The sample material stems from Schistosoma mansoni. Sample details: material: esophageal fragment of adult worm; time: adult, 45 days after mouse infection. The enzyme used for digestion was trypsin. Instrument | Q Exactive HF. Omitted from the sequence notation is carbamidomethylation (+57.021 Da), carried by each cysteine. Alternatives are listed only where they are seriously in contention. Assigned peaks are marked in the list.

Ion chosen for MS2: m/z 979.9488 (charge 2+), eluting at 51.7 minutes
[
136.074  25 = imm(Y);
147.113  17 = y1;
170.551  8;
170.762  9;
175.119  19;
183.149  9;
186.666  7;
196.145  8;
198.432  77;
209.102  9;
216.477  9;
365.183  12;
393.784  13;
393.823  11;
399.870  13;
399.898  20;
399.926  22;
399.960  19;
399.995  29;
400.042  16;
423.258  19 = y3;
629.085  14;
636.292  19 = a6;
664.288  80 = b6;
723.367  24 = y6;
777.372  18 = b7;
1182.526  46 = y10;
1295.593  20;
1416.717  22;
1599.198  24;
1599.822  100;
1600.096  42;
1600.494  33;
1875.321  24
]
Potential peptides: {"[Gln->pyro-Glu]-QLACAHINSEEGQDYLK": "very likely"}
Mods: cyclisation to pyroglutamate on the N-terminus
Chemical formula: C83H127N23O30S
Calculated monoisotopic mass: 1957.8840 Da
Mass error: -0.5 ppm
Explained intensity: 30%
Bond coverage: 5 of 16
Protein: RNA-splicing ligase RtcB homolog (A0A3Q0KHV1)
Protein positions: 292-308
Species: Schistosoma mansoni
Precursor neutral mass: 1957.883 Da